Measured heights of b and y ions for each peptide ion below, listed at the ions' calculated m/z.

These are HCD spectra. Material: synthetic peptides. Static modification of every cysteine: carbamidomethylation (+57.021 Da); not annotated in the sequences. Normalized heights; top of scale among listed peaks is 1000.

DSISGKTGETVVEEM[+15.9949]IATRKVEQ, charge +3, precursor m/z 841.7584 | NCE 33
147.08 , 1000 "y1"
203.07 , 289 "b2"
276.12 , 125 "y2"
316.15 , 144 "b3"
380.72 , 64 "y6 2+"
403.18 , 235 "b4"
416.24 , 104 "y7 2+"
472.78 , 60 "y8 2+"
488.73 , 60 "b10 2+"
503.28 , 112 "y4"
538.27 , 114 "b11 2+"
546.30 , 96 "y9 2+"
587.80 , 92 "b12 2+"
588.30 , 164 "b6"
610.82 , 91 "y10 2+"
659.38 , 174 "y5"
675.34 , 77 "y11 2+"
689.35 , 173 "b7"
724.87 , 84 "y12 2+"
760.43 , 347 "y6"
774.41 , 101 "y13 2+"
824.93 , 81 "y14 2+"
831.47 , 672 "y7"
875.41 , 160 "b9"
917.96 , 133 "y16 2+"
944.55 , 319 "y8"
968.49 , 275 "y17 2+"
976.46 , 155 "b10"
1061.05 , 81 "y19 2+"
1075.53 , 293 "b11"
1091.59 , 92 "y9"
1104.56 , 258 "y20 2+"
1174.59 , 70 "b12"
1349.67 , 106 "y11"

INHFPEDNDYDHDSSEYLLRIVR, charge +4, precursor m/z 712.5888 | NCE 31
175.12 , 104 "y1"
228.13 , 225 "b2"
365.19 , 474 "b3"
466.81 , 97 "y7 2+"
496.60 , 202 "y12 3+"
512.26 , 177 "b4"
534.95 , 36 "y13 3+"
574.84 , 21 "y9 2+"
589.30 , 167 "y14 3+"
618.36 , 210 "y10 2+"
665.66 , 88 "y16 3+"
675.87 , 147 "y11 2+"
738.36 , 32 "b6"
744.40 , 239 "y12 2+"
747.01 , 44 "y18 3+"
779.36 , 1000 "y19 3+"
801.92 , 149 "y13 2+"
828.39 , 160 "y20 3+"
874.07 , 40 "y21 3+"
883.45 , 110 "y14 2+"
997.98 , 43 "y16 2+"
1055.50 , 82 "y17 2+"
1120.02 , 52 "y18 2+"
1168.54 , 82 "y19 2+"

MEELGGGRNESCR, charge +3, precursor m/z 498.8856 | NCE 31
175.12 , 34 "y1"
261.09 , 190 "b2"
335.15 , 3 "y2"
390.13 , 91 "b3"
411.19 , 4 "y6 2+"
422.18 , 36 "y3"
439.70 , 12 "y7 2+"
468.21 , 52 "y8 2+"
496.72 , 496 "y9 2+"
503.22 , 4 "b4"
551.22 , 4 "y4"
553.26 , 442 "y10 2+"
617.78 , 1000 "y11 2+"
665.27 , 21 "y5"
682.30 , 682 "y12 2+"

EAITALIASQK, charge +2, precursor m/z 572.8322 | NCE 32
147.11 , 212 "y1"
201.09 , 622 "b2"
275.17 , 99 "y2"
314.17 , 125 "b3"
362.20 , 257 "y3"
415.22 , 83 "b4"
433.24 , 501 "y4"
486.26 , 75 "b5"
546.32 , 510 "y5"
599.34 , 37 "b6"
659.41 , 670 "y6"
730.45 , 658 "y7"
831.49 , 1000 "y8"
944.58 , 208 "y9"

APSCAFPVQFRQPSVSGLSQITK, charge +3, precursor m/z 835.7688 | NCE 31
147.11 , 69 "y1"
169.10 , 173 "b2"
248.16 , 202 "y2"
256.13 , 92 "b3"
361.24 , 88 "y3"
416.16 , 226 "b4"
487.20 , 140 "b5"
489.30 , 34 "y4"
558.82 , 17 "y11 2+"
576.34 , 67 "y5"
631.31 , 10 "b11 2+"
634.27 , 134 "b6"
689.42 , 12 "y6"
695.34 , 34 "b12 2+"
700.90 , 45 "y13 2+"
746.44 , 49 "y7"
774.43 , 76 "y14 2+"
833.47 , 72 "y8"
838.46 , 83 "y15 2+"
880.43 , 12 "b16 2+"
887.99 , 46 "y16 2+"
908.94 , 20 "b17 2+"
932.54 , 22 "y9"
936.52 , 1000 "y17 2+"
965.49 , 29 "b18 2+"
1009.00 , 16 "b19 2+"
1010.05 , 348 "y18 2+"
1045.57 , 214 "y19 2+"
1073.03 , 16 "b20 2+"
1116.63 , 81 "y11"
1125.59 , 113 "y20 2+"
1169.10 , 223 "y21 2+"
1400.79 , 15 "y13"

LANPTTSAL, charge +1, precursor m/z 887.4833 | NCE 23
299.17 , 78 "b3"
391.22 , 21 "y4"
396.22 , 23 "b4"
497.27 , 128 "b5"
589.32 , 1000 "y6"
598.32 , 288 "b6"
685.35 , 402 "b7"
703.36 , 386 "y7"
756.39 , 688 "b8"
774.40 , 22 "y8"

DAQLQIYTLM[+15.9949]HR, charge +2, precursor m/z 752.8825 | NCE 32
175.12 , 171 "y1"
187.07 , 325 "b2"
312.18 , 140 "y2"
315.13 , 1000 "b3"
418.71 , 25 "y6 2+"
428.21 , 428 "b4"
459.21 , 131 "y3"
475.25 , 31 "y7 2+"
556.27 , 162 "b5"
572.30 , 125 "y4"
595.82 , 66 "y9 2+"
659.85 , 24 "y10 2+"
669.36 , 91 "b6"
673.35 , 321 "y5"
695.37 , 17 "y11 2+"
832.42 , 10 "b7"
836.41 , 810 "y6"
933.47 , 14 "b8"
949.49 , 526 "y7"
1077.55 , 425 "y8"
1190.64 , 138 "y9"

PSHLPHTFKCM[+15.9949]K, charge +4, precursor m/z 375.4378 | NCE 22
147.11 , 214 "y1"
161.58 , 25 "b3 2+"
185.09 , 76 "b2"
218.12 , 42 "b4 2+"
227.59 , 18 "y3 2+"
266.65 , 13 "b5 2+"
294.15 , 24 "y2"
322.15 , 290 "b3"
323.15 , 50 "y7 3+"
335.18 , 114 "b6 2+"
349.19 , 28 "b9 3+"
355.51 , 305 "y8 3+"
365.17 , 47 "y5 2+"
385.70 , 42 "b7 2+"
393.20 , 74 "y9 3+"
402.53 , 16 "b10 3+"
415.70 , 206 "y6 2+"
435.24 , 111 "b4"
438.89 , 395 "y10 3+"
451.55 , 94 "b11 3+"
454.18 , 71 "y3"
459.24 , 31 "b8 2+"
467.90 , 1000 "y11 3+"
484.23 , 194 "y7 2+"
532.75 , 466 "y8 2+"
582.27 , 61 "y4"
589.30 , 115 "y9 2+"
729.34 , 45 "y5"
830.39 , 52 "y6"

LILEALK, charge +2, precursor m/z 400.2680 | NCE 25
147.11 , 33 "y1"
227.18 , 186 "b2"
260.20 , 42 "y2"
287.18 , 12 "y5 2+"
331.23 , 82 "y3"
340.26 , 5 "b3"
343.73 , 10 "y6 2+"
460.28 , 80 "y4"
469.30 , 3 "b4"
540.34 , 9 "b5"
573.36 , 1000 "y5"
686.44 , 187 "y6"

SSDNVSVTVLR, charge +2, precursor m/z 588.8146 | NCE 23
175.07 , 63 "b2"
175.12 , 36 "y1"
288.20 , 65 "y2"
290.10 , 40 "b3"
387.27 , 43 "y3"
404.14 , 111 "b4"
488.32 , 233 "y4"
501.78 , 26 "y9 2+"
503.21 , 344 "b5"
545.30 , 10 "y10 2+"
587.39 , 146 "y5"
590.24 , 29 "b6"
674.42 , 1000 "y6"
689.31 , 26 "b7"
773.49 , 143 "y7"
887.53 , 71 "y8"
1002.56 , 87 "y9"

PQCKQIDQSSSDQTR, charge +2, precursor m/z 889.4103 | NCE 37
175.12 , 188 "y1"
226.12 , 714 "b2"
276.17 , 91 "y2"
386.15 , 463 "b3"
404.23 , 684 "y3"
514.24 , 185 "b4"
519.25 , 78 "y4"
606.28 , 132 "y5"
642.30 , 272 "b5"
693.32 , 219 "y6"
696.84 , 59 "y12 2+"
755.39 , 148 "b6"
776.85 , 102 "y13 2+"
780.35 , 357 "y7"
840.88 , 19 "y14 2+"
870.41 , 104 "b7"
908.41 , 876 "y8"
1023.43 , 1000 "y9"
1136.52 , 760 "y10"
1264.58 , 556 "y11"
1392.67 , 233 "y12"
1552.70 , 153 "y13"

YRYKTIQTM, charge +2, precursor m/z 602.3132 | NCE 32
150.06 , 639 "y1"
251.11 , 841 "y2"
320.17 , 275 "b2"
356.69 , 111 "b5 2+"
379.16 , 102 "y3"
413.23 , 78 "b6 2+"
477.26 , 251 "b7 2+"
483.24 , 145 "b3"
527.79 , 211 "b8 2+"
611.33 , 519 "b4"
712.38 , 407 "b5"
825.46 , 698 "b6"
884.45 , 76 "y7"
953.52 , 1000 "b7"
1054.57 , 55 "b8"

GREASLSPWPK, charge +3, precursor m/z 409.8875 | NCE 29
147.11 , 121 "y1"
214.13 , 31 "b2"
244.17 , 1000 "y2"
251.12 , 43 "b5 2+"
264.15 , 286 "y4 2+"
307.67 , 78 "b6 2+"
307.67 , 78 "y5 2+"
343.17 , 75 "b3"
351.18 , 77 "b7 2+"
414.21 , 115 "b4"
430.24 , 199 "y3"
501.24 , 629 "b5"
527.30 , 449 "y4"
614.33 , 767 "b6"
614.33 , 767 "y5"
701.36 , 62 "b7"
727.41 , 34 "y6"

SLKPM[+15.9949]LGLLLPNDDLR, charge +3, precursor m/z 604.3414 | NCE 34
175.12 , 45 "y1"
201.12 , 23 "b2"
287.16 , 7 "b5 2+"
288.20 , 322 "y2"
329.22 , 5 "b3"
343.70 , 16 "b6 2+"
365.18 , 270 "y6 2+"
372.21 , 77 "b7 2+"
403.23 , 58 "y3"
421.72 , 23 "y7 2+"
426.27 , 4 "b4"
428.75 , 31 "b8 2+"
485.29 , 9 "b9 2+"
518.26 , 43 "y4"
541.84 , 3 "b10 2+"
573.31 , 20 "b5"
632.30 , 130 "y5"
686.39 , 17 "b6"
729.35 , 1000 "y6"
743.41 , 113 "b7"
805.95 , 3 "y14 2+"
842.44 , 118 "y7"
856.50 , 225 "b8"
955.52 , 50 "y8"
969.58 , 160 "b9"
1068.60 , 7 "y9"
1082.66 , 21 "b10"
1125.63 , 4 "y10"